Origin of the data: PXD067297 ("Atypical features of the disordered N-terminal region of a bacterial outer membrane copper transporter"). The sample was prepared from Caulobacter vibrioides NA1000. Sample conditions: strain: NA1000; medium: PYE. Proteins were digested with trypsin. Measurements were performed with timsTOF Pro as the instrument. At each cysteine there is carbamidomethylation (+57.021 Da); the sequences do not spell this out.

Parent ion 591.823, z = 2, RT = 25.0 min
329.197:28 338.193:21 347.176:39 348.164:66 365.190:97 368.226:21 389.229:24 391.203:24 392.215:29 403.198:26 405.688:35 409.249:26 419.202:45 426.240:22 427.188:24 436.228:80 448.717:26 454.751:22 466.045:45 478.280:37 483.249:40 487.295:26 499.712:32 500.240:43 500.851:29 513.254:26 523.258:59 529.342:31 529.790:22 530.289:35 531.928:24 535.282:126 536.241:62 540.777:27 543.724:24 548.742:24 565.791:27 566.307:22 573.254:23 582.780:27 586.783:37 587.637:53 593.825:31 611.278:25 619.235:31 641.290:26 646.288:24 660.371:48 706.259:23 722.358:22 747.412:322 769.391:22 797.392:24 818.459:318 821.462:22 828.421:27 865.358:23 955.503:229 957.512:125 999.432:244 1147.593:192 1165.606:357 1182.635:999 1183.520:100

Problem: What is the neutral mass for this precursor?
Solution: The neutral mass is 1181.631 Da, from (m/z − 1.00728) × 2.

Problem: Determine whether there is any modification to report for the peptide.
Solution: No, nothing to report.

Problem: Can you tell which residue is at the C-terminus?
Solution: Residue: arginine (R).

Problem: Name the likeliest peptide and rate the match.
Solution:
#1 LNHASMIAGIR 0.99

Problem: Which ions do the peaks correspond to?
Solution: {"347.176": "b3-H2O", "348.164": "b3-NH3", "365.190": "b3", "403.198": "internal ASMI", "419.202": "b4-NH3", "436.228": "b4", "523.258": "b5", "529.342": "y5", "535.282": "y10 2+", "747.412": "y7", "955.503": "y9", "1182.635": "p"}

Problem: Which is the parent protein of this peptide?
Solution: 5-aminolevulinate synthase (CCNA_01417, A0A0H3C6H4), residues 140 to 150.

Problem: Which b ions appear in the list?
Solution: b3, b4 and b5.

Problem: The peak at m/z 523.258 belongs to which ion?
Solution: Identity of m/z 523.258: b5 - the first 5 residues (LNHAS), charge 1+.